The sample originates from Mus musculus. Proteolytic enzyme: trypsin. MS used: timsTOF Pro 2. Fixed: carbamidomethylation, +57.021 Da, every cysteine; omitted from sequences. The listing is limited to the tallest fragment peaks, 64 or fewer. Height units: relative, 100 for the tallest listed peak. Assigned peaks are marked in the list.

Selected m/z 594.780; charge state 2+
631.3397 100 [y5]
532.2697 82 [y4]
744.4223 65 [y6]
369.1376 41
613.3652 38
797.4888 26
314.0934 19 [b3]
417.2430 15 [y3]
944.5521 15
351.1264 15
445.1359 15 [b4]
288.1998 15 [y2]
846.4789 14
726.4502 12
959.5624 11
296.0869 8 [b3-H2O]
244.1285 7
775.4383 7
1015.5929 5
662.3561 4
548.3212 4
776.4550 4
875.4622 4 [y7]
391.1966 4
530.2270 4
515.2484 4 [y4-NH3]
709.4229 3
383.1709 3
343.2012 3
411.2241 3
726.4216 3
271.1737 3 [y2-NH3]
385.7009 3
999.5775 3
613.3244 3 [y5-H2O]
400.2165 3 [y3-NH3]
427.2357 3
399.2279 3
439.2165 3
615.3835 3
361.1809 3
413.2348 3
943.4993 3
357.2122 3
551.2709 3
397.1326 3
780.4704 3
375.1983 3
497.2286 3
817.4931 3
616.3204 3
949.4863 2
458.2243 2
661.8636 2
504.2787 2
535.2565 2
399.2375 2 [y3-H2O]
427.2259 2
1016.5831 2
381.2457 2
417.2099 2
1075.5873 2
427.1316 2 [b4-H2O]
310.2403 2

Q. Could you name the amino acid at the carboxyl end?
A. Arginine, R.

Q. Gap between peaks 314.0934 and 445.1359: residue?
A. With a residue mass of 131.0405, methionine (M) matches the gap of 131.0425.

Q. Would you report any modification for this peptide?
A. Yes. On the peptide: cyclisation to pyroglutamate on the N-terminus.

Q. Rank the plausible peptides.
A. (pyro)-QDSMLVDELR [confident]
Likely co-fragmented peptide: TAAFALPVLER, 2+, precursor 594.34. Ions: 244.1285 b3, 391.1966 b4, 613.3652 y5, 726.4502 y6, 797.4888 y7, 944.5521 y8, 1015.5929 y9